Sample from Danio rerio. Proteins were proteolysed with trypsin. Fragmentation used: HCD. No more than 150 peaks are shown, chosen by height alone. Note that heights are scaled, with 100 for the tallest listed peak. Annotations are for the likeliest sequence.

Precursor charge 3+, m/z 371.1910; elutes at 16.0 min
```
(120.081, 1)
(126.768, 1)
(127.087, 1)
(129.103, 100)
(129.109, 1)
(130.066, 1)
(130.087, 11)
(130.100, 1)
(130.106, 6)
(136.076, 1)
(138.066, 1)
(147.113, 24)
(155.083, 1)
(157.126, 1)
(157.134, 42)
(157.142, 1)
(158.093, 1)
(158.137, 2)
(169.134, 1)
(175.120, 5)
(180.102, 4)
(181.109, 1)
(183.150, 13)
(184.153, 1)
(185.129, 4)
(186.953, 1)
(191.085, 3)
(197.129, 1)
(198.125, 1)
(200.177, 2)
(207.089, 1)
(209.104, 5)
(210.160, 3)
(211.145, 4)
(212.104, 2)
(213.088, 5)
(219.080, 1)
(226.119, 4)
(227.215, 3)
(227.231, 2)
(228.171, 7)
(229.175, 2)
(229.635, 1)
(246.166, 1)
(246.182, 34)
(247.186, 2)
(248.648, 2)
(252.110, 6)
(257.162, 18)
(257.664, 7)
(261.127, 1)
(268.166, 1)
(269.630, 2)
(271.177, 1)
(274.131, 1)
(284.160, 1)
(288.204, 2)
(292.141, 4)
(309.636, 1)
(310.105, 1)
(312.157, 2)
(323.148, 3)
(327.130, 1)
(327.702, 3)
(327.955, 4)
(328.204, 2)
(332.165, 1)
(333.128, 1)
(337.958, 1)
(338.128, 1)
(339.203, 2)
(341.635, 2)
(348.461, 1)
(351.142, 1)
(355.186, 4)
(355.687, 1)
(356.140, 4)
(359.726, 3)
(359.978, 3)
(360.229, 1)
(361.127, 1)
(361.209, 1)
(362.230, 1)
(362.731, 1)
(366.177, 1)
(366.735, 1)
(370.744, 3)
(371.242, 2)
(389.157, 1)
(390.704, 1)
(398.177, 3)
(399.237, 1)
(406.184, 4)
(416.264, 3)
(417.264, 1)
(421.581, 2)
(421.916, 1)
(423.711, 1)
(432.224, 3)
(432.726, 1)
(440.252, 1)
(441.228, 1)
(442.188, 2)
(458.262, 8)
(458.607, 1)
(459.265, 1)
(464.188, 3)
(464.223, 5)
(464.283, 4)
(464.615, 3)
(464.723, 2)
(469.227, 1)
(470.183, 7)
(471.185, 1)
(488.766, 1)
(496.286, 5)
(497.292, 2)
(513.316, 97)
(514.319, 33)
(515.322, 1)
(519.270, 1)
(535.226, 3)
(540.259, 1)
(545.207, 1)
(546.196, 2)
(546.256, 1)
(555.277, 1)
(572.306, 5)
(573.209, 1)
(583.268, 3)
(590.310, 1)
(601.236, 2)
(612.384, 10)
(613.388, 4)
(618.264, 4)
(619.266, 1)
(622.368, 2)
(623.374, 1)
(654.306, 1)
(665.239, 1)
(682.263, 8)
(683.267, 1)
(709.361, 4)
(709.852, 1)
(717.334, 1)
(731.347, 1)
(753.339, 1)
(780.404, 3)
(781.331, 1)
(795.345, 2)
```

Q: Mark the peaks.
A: {"147.11": "y1 +K", "246.18": "y2 +V", "361.21": "y3 +D", "181.11": "y3²⁺", "458.26": "y4 +P", "229.64": "y4²⁺", "572.31": "y5 +N", "709.36": "y6 +H", "355.19": "y6²⁺", "780.40": "y7 +A", "390.70": "y7²⁺", "464.22": "y8²⁺ +M[Oxidation]", "185.13": "b2 +AI", "332.17": "b3 +M[Oxidation]", "540.26": "b5 +AH", "654.31": "b6 +N", "129.10": "y1-H2O", "130.09": "y1-NH3", "228.17": "y2-H2O", "440.25": "y4-H2O", "555.28": "y5-NH3", "432.22": "y8-CH4SO²⁺", "268.17": "b3-CH4SO", "339.20": "b4-CH4SO", "590.31": "b6-CH4SO", "157.13": "a2", "312.16": "int. PDV", "323.15": "int. AHN", "327.13": "int. NPD", "356.14": "int. M[Oxidation]AH", "464.19": "int. HNPD", "469.23": "int. IM[Oxidation]AH", "470.18": "int. M[Oxidation]AHN", "158.14": "a2 iso1", "229.18": "y2-H2O iso1", "247.19": "y2 iso1", "355.69": "y6²⁺ iso1", "432.73": "y8-CH4SO²⁺ iso1", "459.27": "y4 iso1", "464.72": "y8²⁺ iso1", "471.19": "int. M[Oxidation]AHN iso1"}

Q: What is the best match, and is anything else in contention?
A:
#1 AIM[Oxidation]AHNPDVK [0.99]

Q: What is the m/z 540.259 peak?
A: The annotation at m/z 540.259 is b5, which stands for the first 5 residues (AIMAH), charge 1+.

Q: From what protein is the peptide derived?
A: Ribosomal protein L4 (rpl4, Q7ZW95), residues 339 to 348.

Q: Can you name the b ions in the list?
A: b2, b3, b5 and b6.